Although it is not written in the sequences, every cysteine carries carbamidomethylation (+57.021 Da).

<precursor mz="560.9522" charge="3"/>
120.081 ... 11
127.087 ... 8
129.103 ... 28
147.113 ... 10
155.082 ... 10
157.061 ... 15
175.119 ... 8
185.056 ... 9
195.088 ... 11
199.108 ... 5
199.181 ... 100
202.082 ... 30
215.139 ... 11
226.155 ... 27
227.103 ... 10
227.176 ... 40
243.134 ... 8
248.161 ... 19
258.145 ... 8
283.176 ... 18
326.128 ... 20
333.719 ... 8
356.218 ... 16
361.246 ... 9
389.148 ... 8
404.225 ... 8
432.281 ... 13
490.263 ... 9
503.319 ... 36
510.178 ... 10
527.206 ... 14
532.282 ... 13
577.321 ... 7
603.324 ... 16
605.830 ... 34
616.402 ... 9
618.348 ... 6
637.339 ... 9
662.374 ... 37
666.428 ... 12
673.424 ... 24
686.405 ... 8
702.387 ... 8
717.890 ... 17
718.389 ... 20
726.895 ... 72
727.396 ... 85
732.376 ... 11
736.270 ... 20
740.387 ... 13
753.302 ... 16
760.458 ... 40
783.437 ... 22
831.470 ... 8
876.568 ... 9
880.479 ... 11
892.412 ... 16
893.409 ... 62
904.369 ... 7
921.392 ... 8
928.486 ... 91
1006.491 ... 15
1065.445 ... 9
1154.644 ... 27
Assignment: SNMGHPEPASGLAALTK (near certain, 99%)
PTMs: none; Calculated mass: 1679.8301 Da; Matched intensity: 29%; Cleavages seen: 11 of 16; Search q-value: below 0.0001; Species: Mus musculus; Order not shown by the fragments: S1-N2, M3-H5, P6-E7, P8-A9
Interpreted peaks:
ion	m/z
y(1)-18	129.10
y(1)	147.11
b(2)-17	185.06
b(2)	202.08
y(2)	248.16
SGL internal	258.15
MGH internal	326.13
y(3)	361.25
y(4)	432.28
y(5)	503.32
b(5)-17	510.18
b(5)	527.21
y(6)	616.40
y(7)	673.42
b(7)-17	736.27
y(15)^2+	740.39
b(7)	753.30
y(8)	760.46
b(9)-17	904.37
b(9)	921.39
b(11)	1065.45
y(12)	1154.64

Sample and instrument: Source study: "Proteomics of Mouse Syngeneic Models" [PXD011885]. The sample was prepared from Mus musculus. Sample conditions: strain: CT26; tumor type: colorectal cancer; extract: membrane-enriched fraction. The peptides result from digestion with trypsin. Spectra were acquired by HCD fragmentation; the instrument was Q Exactive.